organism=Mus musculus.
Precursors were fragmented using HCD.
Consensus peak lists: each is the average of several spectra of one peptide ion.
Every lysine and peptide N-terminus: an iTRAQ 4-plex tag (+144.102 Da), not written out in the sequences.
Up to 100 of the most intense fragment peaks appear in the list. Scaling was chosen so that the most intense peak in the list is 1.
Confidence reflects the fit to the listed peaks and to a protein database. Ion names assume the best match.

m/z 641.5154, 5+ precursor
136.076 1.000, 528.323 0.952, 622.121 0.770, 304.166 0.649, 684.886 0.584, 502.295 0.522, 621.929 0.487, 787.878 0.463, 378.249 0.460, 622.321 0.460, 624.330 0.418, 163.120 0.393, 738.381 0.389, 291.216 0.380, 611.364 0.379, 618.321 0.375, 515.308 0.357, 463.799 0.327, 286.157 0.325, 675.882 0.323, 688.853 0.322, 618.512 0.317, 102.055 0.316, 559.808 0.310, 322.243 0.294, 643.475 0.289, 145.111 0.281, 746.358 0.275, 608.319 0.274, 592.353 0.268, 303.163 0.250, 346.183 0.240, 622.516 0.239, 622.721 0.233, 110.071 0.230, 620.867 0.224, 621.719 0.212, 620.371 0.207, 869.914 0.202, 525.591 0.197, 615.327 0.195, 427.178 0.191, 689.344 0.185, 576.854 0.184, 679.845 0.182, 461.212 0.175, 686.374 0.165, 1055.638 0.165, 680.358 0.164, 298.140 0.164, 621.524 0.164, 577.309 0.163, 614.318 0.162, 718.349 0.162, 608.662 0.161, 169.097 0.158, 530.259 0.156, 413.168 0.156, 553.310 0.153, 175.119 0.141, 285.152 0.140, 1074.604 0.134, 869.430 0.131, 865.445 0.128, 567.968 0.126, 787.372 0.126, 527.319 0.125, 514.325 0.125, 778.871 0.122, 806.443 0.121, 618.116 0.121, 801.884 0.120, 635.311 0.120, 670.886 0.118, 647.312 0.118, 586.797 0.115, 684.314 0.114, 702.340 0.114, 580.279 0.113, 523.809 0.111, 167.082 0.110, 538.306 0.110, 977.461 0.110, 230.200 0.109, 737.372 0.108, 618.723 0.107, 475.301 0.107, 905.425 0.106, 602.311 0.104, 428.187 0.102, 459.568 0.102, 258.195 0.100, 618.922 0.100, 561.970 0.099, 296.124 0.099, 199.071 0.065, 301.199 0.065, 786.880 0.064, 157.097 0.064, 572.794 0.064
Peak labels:
imm(E): 102.055
imm(H): 110.071
imm(Y): 136.076
cleaved tag: 145.111
a1: 230.200
b1: 258.195
y1: 291.216
b3^2: 322.243
y2: 378.249
int. PGEE: 413.168
y9^3: 459.568
b6^2: 463.799
y6^2: 502.295
y3: 515.308
b7^2: 528.323
y7^2: 559.808
b8^2: 576.854
b9-H2O^2: 611.364
y8-H2O^2: 615.327
int. EDTK: 618.321
b9^2: 620.371
b9^2 iso1: 620.867
precursor-H3PO4^5: 621.929
precursor-H3PO4^5 iso1: 622.121
precursor-H3PO4^5 iso2: 622.321
precursor-H3PO4^5 iso3: 622.516
y8^2: 624.330
b3: 643.475
b10-H2O^2: 675.882
y9-H2O^2: 679.845
y9-H2O^2 iso1: 680.358
b10^2: 684.886
y9^2: 688.853
y9^2 iso1: 689.344
y10^2: 746.358
y11-H3PO4^2: 787.878
b13-H3PO4^2: 865.445
b13-H2O^2: 905.425
y14-H3PO4^2: 977.461
b7: 1055.638
Possible identities:
  LLKPGEEPSEYT(+79.97)DEEDTKDHSK, probability 0.55
  LLKPGEEPS(+79.97)EYTDEEDTKDHSK, probability 0.40
  LLKPGEEPSEY(+79.97)TDEEDTKDHSK, probability 0.05
Localization is not certain.
From protein: Membrane-associated progesterone receptor component 2 (Pgrmc2, Q80UU9)
Protein's organism: Mus musculus